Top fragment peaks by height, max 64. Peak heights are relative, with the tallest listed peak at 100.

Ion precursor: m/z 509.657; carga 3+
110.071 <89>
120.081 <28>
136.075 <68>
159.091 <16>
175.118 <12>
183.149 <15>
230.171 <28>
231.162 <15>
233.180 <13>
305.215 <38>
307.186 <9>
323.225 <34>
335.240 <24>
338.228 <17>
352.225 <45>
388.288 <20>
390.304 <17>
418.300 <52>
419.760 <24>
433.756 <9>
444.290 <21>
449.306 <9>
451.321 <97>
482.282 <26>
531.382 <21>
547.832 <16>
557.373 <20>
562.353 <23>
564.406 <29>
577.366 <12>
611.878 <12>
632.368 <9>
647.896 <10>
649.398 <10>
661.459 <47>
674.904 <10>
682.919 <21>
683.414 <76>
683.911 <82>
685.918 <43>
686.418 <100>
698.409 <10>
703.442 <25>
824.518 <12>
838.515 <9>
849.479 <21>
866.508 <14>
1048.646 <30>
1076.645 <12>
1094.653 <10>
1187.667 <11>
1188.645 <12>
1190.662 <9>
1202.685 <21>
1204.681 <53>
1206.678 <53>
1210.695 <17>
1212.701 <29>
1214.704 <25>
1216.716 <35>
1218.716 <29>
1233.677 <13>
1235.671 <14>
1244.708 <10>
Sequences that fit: {"[TMTpro]-RIEYPLK[TMTpro]": "confident"}
PTMs: a TMTpro tag on the N-terminus and a TMTpro tag on K7
Calculated monoisotopic mass: 1525.9477 Da
Protein: Hypoxia-inducible factor 1-alpha inhibitor (HIF1AN, Q9NWT6)
Protein positions: 305-311
Observed mass: 1525.949 Da
Annotated peaks: imm. Y at 136.075; b_1^2+ at 231.162; whole tag at 305.215; b_3^2+ at 352.225; b_4^2+ at 433.756; y_1 at 451.321; b_5^2+ at 482.282; b_2-NH3 at 557.373; y_2 at 564.406; y_3 at 661.459; b_3-NH3 at 686.418; b_3 at 703.442; y_4 at 824.518; a_4 at 838.515; b_4-NH3 at 849.479; b_4 at 866.508; y_6-H2O at 1048.646; b_6 at 1076.645

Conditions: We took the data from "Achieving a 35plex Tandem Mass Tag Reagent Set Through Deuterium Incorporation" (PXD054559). Organism of origin: Homo sapiens. Recorded for this sample: material: cells. Protease for the digest: trypsin. Fragmented by HCD.